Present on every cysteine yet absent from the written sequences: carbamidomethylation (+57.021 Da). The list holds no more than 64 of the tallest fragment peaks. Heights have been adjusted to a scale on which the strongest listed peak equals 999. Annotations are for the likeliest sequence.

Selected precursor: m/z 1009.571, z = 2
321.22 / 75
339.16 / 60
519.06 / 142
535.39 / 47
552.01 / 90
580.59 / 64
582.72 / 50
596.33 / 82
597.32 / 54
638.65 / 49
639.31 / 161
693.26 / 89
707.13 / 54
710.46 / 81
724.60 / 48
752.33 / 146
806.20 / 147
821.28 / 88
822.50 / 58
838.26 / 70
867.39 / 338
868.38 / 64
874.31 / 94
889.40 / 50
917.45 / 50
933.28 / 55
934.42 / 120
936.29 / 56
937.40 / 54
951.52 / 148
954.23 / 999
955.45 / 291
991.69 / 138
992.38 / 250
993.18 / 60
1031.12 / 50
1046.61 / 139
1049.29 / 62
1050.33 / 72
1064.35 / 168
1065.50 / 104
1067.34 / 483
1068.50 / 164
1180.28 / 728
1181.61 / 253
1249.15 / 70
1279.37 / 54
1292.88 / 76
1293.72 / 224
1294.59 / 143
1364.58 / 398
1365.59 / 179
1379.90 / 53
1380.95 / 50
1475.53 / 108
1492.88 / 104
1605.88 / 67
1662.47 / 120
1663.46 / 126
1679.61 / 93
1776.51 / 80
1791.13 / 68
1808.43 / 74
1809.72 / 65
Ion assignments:
y(5)	552.01
y(6) +S	639.31
y(7) +L	752.33
y(8) +D	867.39
y(9) +S	954.23
y(10) +I	1067.34
y(11) +L	1180.28
y(12) +L	1293.72
y(13) +A	1364.58
y(14) +Q	1492.88
y(15) +L	1605.88
b(8)	838.26
b(9) +L	951.52
b(10) +I	1064.35
b(16)	1679.61
y(9)-H2O	936.29
y(10)-H2O	1049.29
y(10)-NH3	1050.33
y(14)-NH3	1475.53
b(7)-H2O	707.13
b(8)-NH3	821.28
b(9)-H2O	933.28
b(9)-NH3	934.42
b(10)-H2O	1046.61
y(8) 13C	868.38
b(10) 13C	1065.50
y(10) 13C	1068.50
y(12) 13C	1294.59
y(13) 13C	1365.59
Candidate: LQNGLQALLISDLSNVEGK(+6), 99%
PTMs: a heavy SILAC label on K19; Molecular formula: C81[13C]6H150N24O30; Intensity explained: 64%; Cleavages seen: 12 of 18; Source protein: Nardilysin (Nrdc, Q8BHG1); Stretches of unproven order: L1-G4, N15-V16, E17-K19

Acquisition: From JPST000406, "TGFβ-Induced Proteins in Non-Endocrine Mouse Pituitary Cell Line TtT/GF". The sample originates from Mus musculus. Experimental condition: strain: TtT/GF; material: cultured cells; silac mix: vehicle (light) and SB431542 TGFβ receptor I inhibitor (heavy); fraction: fraction 3. The sample was digested using trypsin. The instrument in this experiment was LTQ Orbitrap. Fragments were measured at unit resolution, so match them within 0.5 m/z.